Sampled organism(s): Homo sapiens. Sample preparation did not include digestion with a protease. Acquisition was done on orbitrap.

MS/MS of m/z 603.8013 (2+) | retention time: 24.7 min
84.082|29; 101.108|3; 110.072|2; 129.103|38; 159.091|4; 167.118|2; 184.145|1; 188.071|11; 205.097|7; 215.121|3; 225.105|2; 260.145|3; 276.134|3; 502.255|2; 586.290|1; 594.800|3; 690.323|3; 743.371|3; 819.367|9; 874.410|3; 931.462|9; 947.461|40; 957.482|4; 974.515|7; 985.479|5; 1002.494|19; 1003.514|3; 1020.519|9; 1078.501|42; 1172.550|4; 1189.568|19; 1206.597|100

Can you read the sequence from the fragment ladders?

Precursor m/z 603.8013, charge 2+, neutral mass 1205.588 Da.

y ladder, read from the C-terminal end, beginning with water plus a proton (19.018):
y1 205.097: +186.079 = W
y2 276.134: +71.037 = A
y 690.323: +414.189 = a gap, not read here
y 819.367: +129.044 = E
y 947.461: +128.094 = K
y 1078.501: +131.040 = M
Last y ion to MH+: 128.09 = K

b series, read from the N-terminus, starting from a proton (1.007):
b2 260.145: +259.138 = a mass that would fit K + M
b 931.462: +671.317 = a gap, not read here
b 1002.494: +71.032 = A
Going from the last b ion to the whole peptide (MH+ minus water): 186.09 = W

From these steps alone: KMKE(414.189 Da)AW.

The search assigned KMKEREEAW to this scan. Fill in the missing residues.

414.189: REE, 414.186 by calculation
Peptide mass: 1205.586 Da (calculated).

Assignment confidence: very strong
Fragment matches: 84.082: imm K-NH3, 101.108: a1, 159.091: imm W, 205.097: y1, 260.145: b2, 276.134: y2, 594.800: precursor-H2O 2+, 690.323: y5, 819.367: y6, 931.462: b7, 947.461: y7, 974.515: a8, 985.479: b8-NH3, 1002.494: b8, 1078.501: y8, 1206.597: precursor